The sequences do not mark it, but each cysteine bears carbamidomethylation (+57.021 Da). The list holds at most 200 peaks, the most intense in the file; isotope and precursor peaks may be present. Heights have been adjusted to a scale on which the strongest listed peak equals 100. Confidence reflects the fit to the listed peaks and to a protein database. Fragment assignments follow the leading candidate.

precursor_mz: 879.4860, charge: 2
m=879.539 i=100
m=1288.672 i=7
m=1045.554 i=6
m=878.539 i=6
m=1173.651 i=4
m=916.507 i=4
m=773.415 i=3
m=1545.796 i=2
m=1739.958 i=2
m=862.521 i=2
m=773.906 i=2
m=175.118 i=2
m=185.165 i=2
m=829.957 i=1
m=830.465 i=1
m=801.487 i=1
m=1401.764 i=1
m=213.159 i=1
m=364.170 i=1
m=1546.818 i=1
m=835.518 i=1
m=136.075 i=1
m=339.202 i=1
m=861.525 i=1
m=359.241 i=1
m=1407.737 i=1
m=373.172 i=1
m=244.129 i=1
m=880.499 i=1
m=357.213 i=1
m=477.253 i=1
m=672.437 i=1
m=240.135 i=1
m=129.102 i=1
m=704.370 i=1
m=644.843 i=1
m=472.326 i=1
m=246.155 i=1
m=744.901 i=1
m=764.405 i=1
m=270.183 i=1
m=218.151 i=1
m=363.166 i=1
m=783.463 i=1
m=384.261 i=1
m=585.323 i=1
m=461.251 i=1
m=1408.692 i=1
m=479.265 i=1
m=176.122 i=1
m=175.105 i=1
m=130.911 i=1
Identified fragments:
175.118,y1
176.122,y1+i
185.165,a2
213.159,b2
244.129,internal DK
246.155,y2
270.183,b3
339.202,b4-H2O
357.213,b4
359.241,y3
373.172,internal DKE
472.326,y4
585.323,b6
644.843,y11²⁺
672.437,y6
744.901,y13²⁺
764.405,y14-H2O²⁺
773.415,y14²⁺
783.463,y7-H2O
801.487,y7
829.957,y15²⁺
830.465,y15²⁺+i
916.507,y8
1045.554,y9
1173.651,y10
1288.672,y11
1401.764,y12
1545.796,y14
Ranking:
  VLGSIDKEDETVIIAR (confidence 99%)
Modifications: none; Elemental formula: C76H132N20O27; Mass error: +0.2 ppm; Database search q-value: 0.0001; From protein: GTP-binding protein 10 homolog (LOC113504435, A0A7E5WQ93); Residues: 115-130; Protein's organism: Trichoplusia ni; Neutral mass: 1756.957 Da; Order not fixed by the main ion series: T11-V12

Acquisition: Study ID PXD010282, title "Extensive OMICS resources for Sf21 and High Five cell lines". Species in the dataset: Spodoptera frugiperda and Trichoplusia ni. Experimental condition: strain: High Five; material: cells; extract: tryptic peptides, high pH reversed-phase prefractionated; method: MaxQuant Andromeda peak list, HCD FTMS. Digest: trypsin. Fragment m/z values are singly charged equivalents where a charge could be assigned, and as recorded otherwise.